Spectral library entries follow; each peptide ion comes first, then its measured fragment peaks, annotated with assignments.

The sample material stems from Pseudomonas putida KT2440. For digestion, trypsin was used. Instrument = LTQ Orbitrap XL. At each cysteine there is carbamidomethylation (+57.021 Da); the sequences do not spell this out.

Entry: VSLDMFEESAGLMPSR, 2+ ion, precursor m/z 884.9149
129.102(0.173) | 175.119(0.391) y(1) | 199.180(0.157) | 201.123(0.265) SL internal | 210.024(0.434) | 227.175(0.381) |
316.149(0.257) SLD internal | 359.202(1.000) y(3) | 362.172(0.283) | 371.193(0.187) | 415.218(0.170) b(4) | 490.242(0.324) y(4) |
660.348(0.501) y(6) | 724.376(0.321) | 797.905(0.086) | 798.407(0.170) | 818.417(0.647) y(8) | 852.452(0.171) |
947.451(0.464) y(9) | 1076.499(0.808) y(10) | 1223.573(0.873) y(11) | 1315.560(0.080) | 1354.611(0.078) y(12) | 1469.644(0.405) y(13)
Confidence: firm